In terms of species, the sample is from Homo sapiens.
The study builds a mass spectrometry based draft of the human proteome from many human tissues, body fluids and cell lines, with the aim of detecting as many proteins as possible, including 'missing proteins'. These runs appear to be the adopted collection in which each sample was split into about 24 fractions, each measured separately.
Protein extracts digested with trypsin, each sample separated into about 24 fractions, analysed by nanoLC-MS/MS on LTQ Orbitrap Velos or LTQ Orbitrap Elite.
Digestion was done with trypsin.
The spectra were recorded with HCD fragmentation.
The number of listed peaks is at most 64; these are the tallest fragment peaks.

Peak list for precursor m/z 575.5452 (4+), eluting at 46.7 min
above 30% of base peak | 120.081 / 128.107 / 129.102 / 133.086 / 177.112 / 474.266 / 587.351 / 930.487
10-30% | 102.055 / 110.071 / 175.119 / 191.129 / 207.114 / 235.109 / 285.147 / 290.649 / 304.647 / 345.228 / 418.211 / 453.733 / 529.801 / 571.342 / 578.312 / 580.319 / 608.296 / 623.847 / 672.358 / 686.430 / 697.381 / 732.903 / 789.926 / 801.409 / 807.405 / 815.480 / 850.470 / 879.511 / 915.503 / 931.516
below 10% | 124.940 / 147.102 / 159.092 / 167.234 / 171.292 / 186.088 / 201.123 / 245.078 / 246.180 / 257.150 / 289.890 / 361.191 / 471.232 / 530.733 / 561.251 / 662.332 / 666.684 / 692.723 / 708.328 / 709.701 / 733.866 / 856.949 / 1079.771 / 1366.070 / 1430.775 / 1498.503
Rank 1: (+42.01)-IEWHLNAFSTKDEVIEAVR
Certainty: 99%
Competing matches: nothing close
Chemical formula: C104H159N27O32 | Theoretical neutral mass: 2298.1644 Da | Precursor error: -5.5 ppm | Cleavages seen: 16 of 18 | Protein match: Collagen alpha-1(XIV) chain (COL14A1, Q05707) | Species: Homo sapiens
Annotation:
102.06  immonium E
110.07  immonium H
120.08  immonium F
128.11  a1
159.09  immonium W
175.12  y1
186.09  int NA
207.11  int FS-CO
235.11  int FS
245.08  int DE
257.15  a2
285.15  b2
304.65  b4++
345.23  y3
361.19  b5++
418.21  b6++
453.73  b7++
471.23  b3
474.27  y4
529.80  y9++
580.32  y10++
587.35  y5
608.30  b4
623.85  y11++
672.36  y17+++
686.43  y6
697.38  y12++
732.90  y13++
733.87  b12-H2O++
789.93  y14++
807.41  b13++
815.48  y7
930.49  y8